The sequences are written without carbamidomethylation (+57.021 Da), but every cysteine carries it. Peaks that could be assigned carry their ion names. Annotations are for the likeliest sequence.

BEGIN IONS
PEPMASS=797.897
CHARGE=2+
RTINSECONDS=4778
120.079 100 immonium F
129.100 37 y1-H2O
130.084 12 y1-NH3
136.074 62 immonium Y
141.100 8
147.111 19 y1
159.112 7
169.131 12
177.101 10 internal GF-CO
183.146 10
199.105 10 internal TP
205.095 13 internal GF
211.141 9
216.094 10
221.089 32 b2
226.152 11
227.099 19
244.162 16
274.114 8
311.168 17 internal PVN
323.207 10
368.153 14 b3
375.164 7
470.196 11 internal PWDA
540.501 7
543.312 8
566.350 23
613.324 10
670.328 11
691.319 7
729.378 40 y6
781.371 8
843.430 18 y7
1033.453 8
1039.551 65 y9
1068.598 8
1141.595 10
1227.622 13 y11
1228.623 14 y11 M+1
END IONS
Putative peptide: YGFSTPVNPWDAIK
P(correct): 0.90
Share of listed intensity explained: 68% | Bond coverage: 6 of 13 | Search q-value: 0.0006 | Observed mass: 1593.779 Da

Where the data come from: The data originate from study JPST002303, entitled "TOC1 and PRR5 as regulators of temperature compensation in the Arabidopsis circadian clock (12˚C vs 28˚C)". Sample from Arabidopsis thaliana. The protease used was trypsin. Acquired on Orbitrap Exploris 480 with HCD.